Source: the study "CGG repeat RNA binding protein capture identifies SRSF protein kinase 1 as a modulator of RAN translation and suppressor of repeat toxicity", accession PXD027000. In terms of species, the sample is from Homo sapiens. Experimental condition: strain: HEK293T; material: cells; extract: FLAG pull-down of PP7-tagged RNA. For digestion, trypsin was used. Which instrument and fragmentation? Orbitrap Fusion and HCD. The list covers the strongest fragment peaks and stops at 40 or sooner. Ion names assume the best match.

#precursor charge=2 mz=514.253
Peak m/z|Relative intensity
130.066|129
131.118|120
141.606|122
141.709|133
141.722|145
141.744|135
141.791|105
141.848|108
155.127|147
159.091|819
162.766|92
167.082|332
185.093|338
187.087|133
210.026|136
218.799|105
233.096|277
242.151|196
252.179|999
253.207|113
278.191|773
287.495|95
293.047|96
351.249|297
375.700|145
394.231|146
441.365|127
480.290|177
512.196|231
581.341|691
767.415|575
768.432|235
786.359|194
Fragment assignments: y1 +K[+8.0142] 155.127, y2 +P 252.179, y3 +V 351.249, y4 +E 480.290, y5 +T 581.341, y6 +W 767.415, y6-NH3 2+ 375.700, a2 233.096, Imm-W 159.091
Hits:
#1 EMWTEVPK[+8.0142] | 0.99
PTMs: a heavy SILAC label on K8 | Formula: C40[13C]6H70N8[15N]2O14S | Theoretical neutral mass: 1026.4936 Da | Backbone bonds with an ion: 6 of 7 | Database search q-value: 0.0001 | Protein: Small nuclear ribonucleoprotein Sm D2 (SNRPD2, P62316) | Organism: Homo sapiens